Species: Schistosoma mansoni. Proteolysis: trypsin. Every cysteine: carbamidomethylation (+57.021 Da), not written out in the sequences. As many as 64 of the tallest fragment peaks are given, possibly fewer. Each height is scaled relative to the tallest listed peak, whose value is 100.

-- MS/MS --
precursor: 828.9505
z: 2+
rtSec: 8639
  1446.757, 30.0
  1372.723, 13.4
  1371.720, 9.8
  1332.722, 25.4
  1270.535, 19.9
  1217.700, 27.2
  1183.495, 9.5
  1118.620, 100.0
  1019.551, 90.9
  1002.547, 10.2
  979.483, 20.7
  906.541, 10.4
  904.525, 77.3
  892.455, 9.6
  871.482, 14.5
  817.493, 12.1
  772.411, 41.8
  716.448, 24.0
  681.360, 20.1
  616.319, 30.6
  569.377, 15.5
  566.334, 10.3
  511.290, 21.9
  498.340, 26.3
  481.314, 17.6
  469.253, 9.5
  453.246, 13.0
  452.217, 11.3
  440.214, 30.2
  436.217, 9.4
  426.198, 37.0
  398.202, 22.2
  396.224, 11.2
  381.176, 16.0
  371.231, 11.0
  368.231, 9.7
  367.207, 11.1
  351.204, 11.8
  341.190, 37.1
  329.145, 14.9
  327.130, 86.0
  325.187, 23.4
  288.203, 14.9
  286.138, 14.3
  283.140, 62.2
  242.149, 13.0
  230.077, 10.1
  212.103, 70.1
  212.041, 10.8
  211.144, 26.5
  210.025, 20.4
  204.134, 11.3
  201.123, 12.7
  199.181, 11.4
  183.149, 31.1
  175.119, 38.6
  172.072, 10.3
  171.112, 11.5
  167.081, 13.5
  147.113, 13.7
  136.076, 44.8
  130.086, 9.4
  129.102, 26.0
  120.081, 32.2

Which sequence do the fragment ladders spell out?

Precursor m/z 828.9505, charge 2+, neutral mass 1655.886 Da.

Beginning at water plus a proton (19.018), read the y ions from the C-terminus:
y1 175.119: +156.101 = R
y2 288.203: +113.084 = L/I
y4 498.340: +210.137 = a gap consistent with L/I + P
y5 569.377: +71.037 = A
y6 716.448: +147.071 = F
y7 817.493: +101.045 = T
y8 904.525: +87.032 = S
y9 1019.551: +115.026 = D
y10 1118.620: +99.069 = V
y11 1217.700: +99.080 = V
y12 1332.722: +115.022 = D
y13 1446.757: +114.035 = N
Beyond the last y ion, up to the whole peptide (MH+): 210.14 = a gap consistent with L/I + P

The b series is read from the N-terminus and starts from a proton (1.007):
b2 211.144: +210.137 = a gap consistent with L/I + P
b3 325.187: +114.043 = N
b4 440.214: +115.027 = D

What the steps support is [gap 210.137]NDVVDSTFA[gap 210.137]LR; they leave the rest open. L = Leu or Ile.

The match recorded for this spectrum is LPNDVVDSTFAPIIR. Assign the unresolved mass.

210.137 = LP (calculated 210.137)
210.137 = PI (calculated 210.137)
Total: 1655.888 Da calculated, 1655.886 Da from the precursor.

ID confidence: 0.99
Annotated peaks:
* 120.08 = imm. F
* 175.12 = y(1)
* 183.15 = a(2)
* 211.14 = b(2)
* 212.10 = int(PN)
* 230.08 = int(ND)
* 288.20 = y(2)
* 325.19 = b(3)
* 327.13 = int(PND)
* 329.15 = int(NDV)
* 426.20 = int(PNDV)
* 440.21 = b(4)
* 481.31 = y(4)-NH3
* 498.34 = y(4)
* 569.38 = y(5)
* 716.45 = y(6)
* 772.41 = y(14)++
* 817.49 = y(7)
* 904.53 = y(8)
* 1019.55 = y(9)
* 1118.62 = y(10)
* 1217.70 = y(11)
* 1332.72 = y(12)
* 1446.76 = y(13)